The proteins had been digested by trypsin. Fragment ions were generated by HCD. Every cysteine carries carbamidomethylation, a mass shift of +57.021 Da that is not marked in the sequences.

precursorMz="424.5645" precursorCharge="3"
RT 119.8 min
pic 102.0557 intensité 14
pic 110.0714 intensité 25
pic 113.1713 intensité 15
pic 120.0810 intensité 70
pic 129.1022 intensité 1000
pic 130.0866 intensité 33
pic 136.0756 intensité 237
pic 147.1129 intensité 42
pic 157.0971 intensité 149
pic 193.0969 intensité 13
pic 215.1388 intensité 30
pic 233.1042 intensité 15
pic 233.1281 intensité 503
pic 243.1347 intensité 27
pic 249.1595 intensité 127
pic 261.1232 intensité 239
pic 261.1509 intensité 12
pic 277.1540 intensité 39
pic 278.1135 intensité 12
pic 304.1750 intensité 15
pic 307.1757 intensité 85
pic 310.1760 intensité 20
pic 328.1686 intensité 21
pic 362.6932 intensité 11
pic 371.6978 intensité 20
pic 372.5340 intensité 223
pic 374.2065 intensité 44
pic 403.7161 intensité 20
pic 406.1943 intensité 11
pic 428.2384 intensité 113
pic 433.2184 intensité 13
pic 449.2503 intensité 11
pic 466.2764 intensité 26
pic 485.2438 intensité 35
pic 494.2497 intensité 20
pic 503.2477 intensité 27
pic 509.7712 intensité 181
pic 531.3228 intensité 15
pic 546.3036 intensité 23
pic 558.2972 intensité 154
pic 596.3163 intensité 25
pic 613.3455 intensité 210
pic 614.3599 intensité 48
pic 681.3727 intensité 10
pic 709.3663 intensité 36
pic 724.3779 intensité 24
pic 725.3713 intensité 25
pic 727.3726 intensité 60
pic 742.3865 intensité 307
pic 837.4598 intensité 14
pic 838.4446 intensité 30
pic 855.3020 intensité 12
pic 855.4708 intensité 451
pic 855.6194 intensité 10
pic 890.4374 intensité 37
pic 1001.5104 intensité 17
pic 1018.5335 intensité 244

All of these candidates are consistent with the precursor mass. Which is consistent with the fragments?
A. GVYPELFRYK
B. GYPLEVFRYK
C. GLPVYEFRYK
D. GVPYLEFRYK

D, i.e. GVPYLEFRYK. b and y ion matches: 9 for A, 5 for B, 7 for C and 13 for D.

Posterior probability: 99%
Peak labels: a2 = 129.1022, int. PY-CO = 233.1281, y6 = 855.4708, y5 = 742.3865, y7 = 1018.5335, int. PY = 261.1232, imm Y = 136.0756, y8^3+ = 372.5340, y4 = 613.3455, y7^2+ = 509.7712, y8^2+ = 558.2972, b2 = 157.0971, int. YL-CO = 249.1595, y6^2+ = 428.2384, y4^2+ = 307.1757, imm F = 120.0810, int. PYL = 374.2065, y1 = 147.1129, int. YL = 277.1540, y1-NH3 = 130.0866, y6-NH3 = 838.4446, int. LE-CO = 215.1388, int. LE = 243.1347, int. PYLE = 503.2477, y3 = 466.2764, y4-NH3 = 596.3163, y5-H2O = 724.3779, int. LEFR = 546.3036, y2 = 310.1760, y5^2+ = 371.6978, y7-NH3 = 1001.5104, int. FR = 304.1750, y6-H2O = 837.4598, imm E = 102.0557, int. EFR = 433.2184, y3-NH3 = 449.2503, int. YLE = 406.1943, y5-H2O^2+ = 362.6932